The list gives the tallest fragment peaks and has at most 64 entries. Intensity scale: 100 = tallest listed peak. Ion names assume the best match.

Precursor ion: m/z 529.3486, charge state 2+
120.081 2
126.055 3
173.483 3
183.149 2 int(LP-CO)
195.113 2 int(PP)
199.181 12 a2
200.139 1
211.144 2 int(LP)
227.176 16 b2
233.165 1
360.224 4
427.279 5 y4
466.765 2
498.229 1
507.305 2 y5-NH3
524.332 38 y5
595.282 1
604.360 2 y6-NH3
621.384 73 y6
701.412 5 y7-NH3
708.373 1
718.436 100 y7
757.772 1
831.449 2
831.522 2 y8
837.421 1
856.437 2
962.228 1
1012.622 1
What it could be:
- LLLPPPPRVG-(amid) - very strong
Bond coverage: 5 of 9
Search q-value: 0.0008
Protein: Integrin alpha-5 (ITGA5, P08648)
Measured neutral mass: 1056.683 Da

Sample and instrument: Organism(s): Homo sapiens. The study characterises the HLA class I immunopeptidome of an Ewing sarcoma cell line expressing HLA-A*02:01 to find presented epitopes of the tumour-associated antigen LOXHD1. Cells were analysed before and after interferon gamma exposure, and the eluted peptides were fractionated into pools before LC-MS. The peptides were analyzed without enzymatic digestion. Instrument | Orbitrap Fusion.